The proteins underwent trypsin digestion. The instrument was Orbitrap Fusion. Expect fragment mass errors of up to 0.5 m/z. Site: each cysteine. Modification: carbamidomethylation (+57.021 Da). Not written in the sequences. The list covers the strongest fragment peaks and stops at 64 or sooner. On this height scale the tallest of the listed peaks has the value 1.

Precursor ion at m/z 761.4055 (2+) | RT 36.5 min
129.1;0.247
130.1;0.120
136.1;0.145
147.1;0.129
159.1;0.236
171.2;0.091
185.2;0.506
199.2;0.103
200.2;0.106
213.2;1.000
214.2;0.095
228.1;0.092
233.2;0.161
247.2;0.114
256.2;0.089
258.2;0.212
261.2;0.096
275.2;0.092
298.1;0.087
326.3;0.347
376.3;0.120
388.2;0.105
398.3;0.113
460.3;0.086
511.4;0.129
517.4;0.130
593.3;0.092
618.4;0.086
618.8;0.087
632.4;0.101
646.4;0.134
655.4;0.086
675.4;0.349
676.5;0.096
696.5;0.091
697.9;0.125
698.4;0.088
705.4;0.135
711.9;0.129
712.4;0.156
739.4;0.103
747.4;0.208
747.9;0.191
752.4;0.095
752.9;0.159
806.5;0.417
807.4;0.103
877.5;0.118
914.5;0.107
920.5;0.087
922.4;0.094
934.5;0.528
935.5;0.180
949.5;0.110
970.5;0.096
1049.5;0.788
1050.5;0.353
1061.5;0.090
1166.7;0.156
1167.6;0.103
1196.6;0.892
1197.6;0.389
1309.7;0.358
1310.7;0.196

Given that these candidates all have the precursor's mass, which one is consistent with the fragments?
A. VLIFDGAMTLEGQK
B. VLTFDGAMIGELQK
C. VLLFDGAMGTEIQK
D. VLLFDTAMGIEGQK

C.

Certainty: 99%
Peaks accounted for: 147.1 (y_1); 275.2 (y_2); 388.2 (y_3); 517.4 (y_4); 618.4 (y_5); 675.4 (y_6); 806.5 (y_7); 877.5 (y_8); 934.5 (y_9); 1049.5 (y_10); 1196.6 (y_11); 1309.7 (y_12); 655.4 (y_12++); 711.9 (y_13++); 213.2 (b_2); 326.3 (b_3); 129.1 (y_1-H2O); 258.2 (y_2-NH3); 698.4 (b_7-H2O); 185.2 (a_2); 752.4 (p-H2O++); 676.5 (y_6 13C); 807.4 (y_7 13C); 935.5 (y_9 13C); 1050.5 (y_10 13C); 1197.6 (y_11 13C); 1310.7 (y_12 13C)